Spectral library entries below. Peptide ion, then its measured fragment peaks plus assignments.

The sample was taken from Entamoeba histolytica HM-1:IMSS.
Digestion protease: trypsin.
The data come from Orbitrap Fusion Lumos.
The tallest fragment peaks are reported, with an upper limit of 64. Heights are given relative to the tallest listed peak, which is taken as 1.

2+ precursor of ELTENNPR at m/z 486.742
730.346, Intensität 1.00 [y6]; 215.139, Intensität 0.90 [a2]; 500.258, Intensität 0.62 [y4]; 629.302, Intensität 0.54 [y5]; 197.129, Intensität 0.43; 272.171, Intensität 0.41 [y2]; 175.119, Intensität 0.21 [y1]; 244.214, Intensität 0.19
129.102, Intensität 0.19; 225.123, Intensität 0.16 [b2-H2O]; 147.112, Intensität 0.16; 834.880, Intensität 0.14; 185.092, Intensität 0.14; 1002.797, Intensität 0.14; 102.055, Intensität 0.13 [a1]; 141.066, Intensität 0.13
342.600, Intensität 0.13; 546.228, Intensität 0.13; 793.962, Intensität 0.12; 105.185, Intensität 0.11; 211.759, Intensität 0.10
How sure: 0.99

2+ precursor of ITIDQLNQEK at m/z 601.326
244.213, Intensität 1.00; 187.144, Intensität 0.89 [a2]; 874.426, Intensität 0.84 [y7]; 987.509, Intensität 0.73 [y8]; 136.076, Intensität 0.73; 215.139, Intensität 0.63 [b2]; 129.102, Intensität 0.61 [y1-H2O]; 300.203, Intensität 0.50
173.128, Intensität 0.48; 1088.557, Intensität 0.47 [y9]; 175.119, Intensität 0.34; 147.113, Intensität 0.34 [y1]; 518.257, Intensität 0.33 [y4]; 197.129, Intensität 0.29 [b2-H2O]; 631.342, Intensität 0.25 [y5]; 759.397, Intensität 0.24 [y6]
201.123, Intensität 0.20; 742.375, Intensität 0.19 [y6-NH3]; 884.410, Intensität 0.18; 142.122, Intensität 0.17; 667.345, Intensität 0.15; 173.092, Intensität 0.15; 276.169, Intensität 0.14; 857.397, Intensität 0.14 [y7-NH3]
244.093, Intensität 0.13 [internal DQ]; 405.210, Intensität 0.13; 504.278, Intensität 0.12; 130.086, Intensität 0.12 [y1-NH3]; 200.140, Intensität 0.12 [internal LN-CO]; 357.177, Intensität 0.12 [internal IDQ]; 348.155, Intensität 0.12; 258.145, Intensität 0.11 [y2-H2O]
179.049, Intensität 0.11; 207.113, Intensität 0.11; 732.420, Intensität 0.10; 183.113, Intensität 0.10; 182.045, Intensität 0.09; 782.372, Intensität 0.09; 750.415, Intensität 0.09; 158.092, Intensität 0.09
143.118, Intensität 0.09; 171.113, Intensität 0.08; 784.376, Intensität 0.08; 243.134, Intensität 0.08; 242.151, Intensität 0.08 [internal QL]; 675.341, Intensität 0.08; 226.119, Intensität 0.07; 674.333, Intensität 0.07
247.108, Intensität 0.07; 169.134, Intensität 0.07; 244.129, Intensität 0.07; 883.416, Intensität 0.07; 728.420, Intensität 0.07; 228.135, Intensität 0.07 [internal LN]; 185.165, Intensität 0.07; 558.628, Intensität 0.07
310.213, Intensität 0.07 [b3-H2O]; 243.110, Intensität 0.07 [internal NQ]; 212.103, Intensität 0.07; 251.103, Intensität 0.07; 312.178, Intensität 0.06; 185.092, Intensität 0.06; 129.066, Intensität 0.06; 387.189, Intensität 0.06 [y3-NH3]
How sure: 0.99

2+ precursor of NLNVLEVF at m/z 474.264
166.086, Intensität 1.00 [y1]; 120.081, Intensität 0.98 [imm(F)]; 228.134, Intensität 0.33 [b2]; 422.954, Intensität 0.27; 441.245, Intensität 0.26 [b4]; 342.177, Intensität 0.19 [b3]; 265.155, Intensität 0.15 [y2]; 200.139, Intensität 0.13 [a2]
214.119, Intensität 0.12 [internal NV]; 327.203, Intensität 0.11 [internal LNV]; 420.975, Intensität 0.08; 102.055, Intensität 0.07 [imm(E)]; 554.329, Intensität 0.07 [b5]; 186.124, Intensität 0.07 [internal NV-CO]; 243.134, Intensität 0.07 [internal LE]; 666.345, Intensität 0.07 [b6-NH3]
683.371, Intensität 0.06 [b6]; 456.246, Intensität 0.06 [internal NVLE]; 404.943, Intensität 0.05; 413.251, Intensität 0.05 [a4]; 183.112, Intensität 0.05; 325.150, Intensität 0.05 [b3-NH3]; 123.041, Intensität 0.04; 537.302, Intensität 0.04 [b5-NH3]
201.124, Intensität 0.04 [internal EV-CO]; 424.219, Intensität 0.04 [b4-NH3]; 509.307, Intensität 0.04; 438.985, Intensität 0.04; 211.108, Intensität 0.03 [b2-NH3]; 342.202, Intensität 0.03 [internal VLE]; 553.262, Intensität 0.03; 337.187, Intensität 0.03
638.349, Intensität 0.03; 396.223, Intensität 0.03; 357.176, Intensität 0.03; 314.182, Intensität 0.03 [a3]; 355.197, Intensität 0.03; 570.287, Intensität 0.03; 213.160, Intensität 0.03 [internal VL]; 197.079, Intensität 0.03
621.323, Intensität 0.03; 579.314, Intensität 0.03; 149.060, Intensität 0.03; 229.119, Intensität 0.02 [internal EV]; 282.181, Intensität 0.02; 406.920, Intensität 0.02; 649.321, Intensität 0.02; 569.329, Intensität 0.02
438.236, Intensität 0.02; 185.165, Intensität 0.02 [internal VL-CO]; 343.161, Intensität 0.02; 450.273, Intensität 0.02; 492.281, Intensität 0.02; 310.176, Intensität 0.02; 520.278, Intensität 0.02; 131.049, Intensität 0.02
103.054, Intensität 0.02; 395.266, Intensität 0.02; 584.303, Intensität 0.02; 137.057, Intensität 0.01; 181.084, Intensität 0.01; 211.094, Intensität 0.01; 524.309, Intensität 0.01; 299.207, Intensität 0.01
How sure: 0.99

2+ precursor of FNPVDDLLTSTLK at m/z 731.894
186.124, Intensität 1.00; 1005.547, Intensität 0.86 [y9]; 1201.667, Intensität 0.69 [y11]; 169.133, Intensität 0.62; 601.338, Intensität 0.53 [y11++]; 775.383, Intensität 0.51; 214.119, Intensität 0.49; 262.119, Intensität 0.41 [b2]
244.213, Intensität 0.37; 289.187, Intensität 0.34; 217.097, Intensität 0.33; 1104.614, Intensität 0.29 [y10]; 197.129, Intensität 0.25; 646.339, Intensität 0.25; 300.203, Intensität 0.24; 874.450, Intensität 0.24
967.973, Intensität 0.23; 218.150, Intensität 0.23; 549.324, Intensität 0.21 [y5]; 662.408, Intensität 0.21 [y6]; 245.092, Intensität 0.20 [b2-NH3]; 861.419, Intensität 0.20; 374.120, Intensität 0.18; 890.519, Intensität 0.17 [y8]
312.154, Intensität 0.17 [internal PVD]; 201.124, Intensität 0.16; 427.181, Intensität 0.16 [internal PVDD]; 775.489, Intensität 0.15 [y7]; 169.097, Intensität 0.15; 344.145, Intensität 0.14 [internal DDL]; 245.077, Intensität 0.14; 402.271, Intensität 0.13
531.315, Intensität 0.12 [y5-H2O]; 540.269, Intensität 0.11 [internal PVDDL]; 448.276, Intensität 0.11 [y4]; 229.118, Intensität 0.11; 327.203, Intensität 0.11; 777.377, Intensität 0.10; 868.424, Intensität 0.10; 356.109, Intensität 0.10
860.913, Intensität 0.10; 234.124, Intensität 0.10 [a2]; 228.134, Intensität 0.09; 959.467, Intensität 0.08; 473.187, Intensität 0.08; 757.373, Intensität 0.08; 778.391, Intensität 0.08; 841.427, Intensität 0.08
967.470, Intensität 0.07; 981.513, Intensität 0.07; 853.405, Intensität 0.07; 987.537, Intensität 0.07 [y9-H2O]; 805.383, Intensität 0.07; 214.086, Intensität 0.07; 243.134, Intensität 0.07; 910.457, Intensität 0.07
915.946, Intensität 0.07; 1095.529, Intensität 0.07; 852.412, Intensität 0.06; 215.139, Intensität 0.06; 429.198, Intensität 0.06; 653.349, Intensität 0.06 [internal PVDDLL]; 171.077, Intensität 0.06; 1195.625, Intensität 0.06
How sure: 0.99